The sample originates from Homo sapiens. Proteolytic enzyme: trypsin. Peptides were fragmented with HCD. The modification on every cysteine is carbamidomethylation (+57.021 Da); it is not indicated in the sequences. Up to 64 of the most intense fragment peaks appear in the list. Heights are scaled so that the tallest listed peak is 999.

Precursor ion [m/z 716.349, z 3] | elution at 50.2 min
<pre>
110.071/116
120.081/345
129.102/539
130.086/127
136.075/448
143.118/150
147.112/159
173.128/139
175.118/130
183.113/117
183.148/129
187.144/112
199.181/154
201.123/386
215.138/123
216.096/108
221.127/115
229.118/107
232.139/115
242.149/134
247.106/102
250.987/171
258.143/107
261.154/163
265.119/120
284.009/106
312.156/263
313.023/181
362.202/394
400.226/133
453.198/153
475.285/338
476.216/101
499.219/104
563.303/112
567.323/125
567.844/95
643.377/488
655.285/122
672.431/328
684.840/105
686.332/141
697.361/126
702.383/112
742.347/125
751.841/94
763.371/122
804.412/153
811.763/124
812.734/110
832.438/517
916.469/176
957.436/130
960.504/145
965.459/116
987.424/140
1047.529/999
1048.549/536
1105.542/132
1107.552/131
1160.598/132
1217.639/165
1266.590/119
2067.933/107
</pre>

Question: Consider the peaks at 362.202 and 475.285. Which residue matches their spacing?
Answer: The spacing comes out at 113.083. That corresponds to leucine or isoleucine (L/I), residue mass 113.084.

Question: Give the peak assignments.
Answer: y1-H2O+ 129.10, y1-NH3+ 130.09, y1+ 147.11, b2+ 242.15, internal GIS 258.14, y2+ 261.15, b3-NH3+ 312.16, y3+ 362.20, y4+ 475.29, y7+ 832.44, y8+ 960.50, b9+ 987.42, y9+ 1047.53, y11+ 1217.64

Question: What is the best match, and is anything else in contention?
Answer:
  QLSEEQNTGISQDEILTNK 99%

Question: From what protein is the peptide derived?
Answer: POTE ankyrin domain family member B2 (POTEB2, H3BUK9), residues 442 to 460 (not unique: other genes encoding it, 4).

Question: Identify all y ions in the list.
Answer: y1, y2, y3, y4, y7, y8, y9 and y11.

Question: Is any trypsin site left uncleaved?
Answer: None.